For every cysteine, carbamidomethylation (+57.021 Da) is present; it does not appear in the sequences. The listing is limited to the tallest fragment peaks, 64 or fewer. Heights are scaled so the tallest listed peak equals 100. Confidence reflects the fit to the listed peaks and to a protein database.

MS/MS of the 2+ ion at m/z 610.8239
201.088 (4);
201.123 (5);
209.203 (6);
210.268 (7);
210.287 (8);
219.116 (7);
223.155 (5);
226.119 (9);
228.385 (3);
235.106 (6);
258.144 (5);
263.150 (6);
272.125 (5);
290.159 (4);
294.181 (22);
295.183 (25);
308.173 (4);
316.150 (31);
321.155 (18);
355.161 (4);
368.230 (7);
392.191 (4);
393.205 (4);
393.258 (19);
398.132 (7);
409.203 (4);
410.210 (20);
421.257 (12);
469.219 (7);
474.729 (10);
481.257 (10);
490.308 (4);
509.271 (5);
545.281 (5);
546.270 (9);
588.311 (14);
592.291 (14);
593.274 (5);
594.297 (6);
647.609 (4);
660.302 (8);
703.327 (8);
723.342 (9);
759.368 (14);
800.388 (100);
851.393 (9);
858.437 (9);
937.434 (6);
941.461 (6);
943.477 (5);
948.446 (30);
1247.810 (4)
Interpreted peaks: 588.311 is y6; 703.327 is y7 +D; 800.388 is y8 +P; 937.434 is y9 +H; 469.219 is y9^2; 421.257 is b4; 392.191 is y8-17^2; 545.281 is y11-18^2; 393.258 is a4
Proposed sequence: LGIHPDEAAAAR
Match confidence: 90%
Chemical formula: C52H85N17O17; Intensity explained: 31%; Backbone bonds with an ion: 4 of 11; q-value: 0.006; Measured neutral mass: 1219.633 Da

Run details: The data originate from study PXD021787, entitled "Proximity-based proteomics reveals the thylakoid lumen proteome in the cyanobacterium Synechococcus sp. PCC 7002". The study covers Synechococcus sp. and Picosynechococcus sp. PCC 7002. The sample was digested using trypsin. Instrument | Q Exactive HF-X. The software merged each recognised isotope cluster into one peak at charge 1.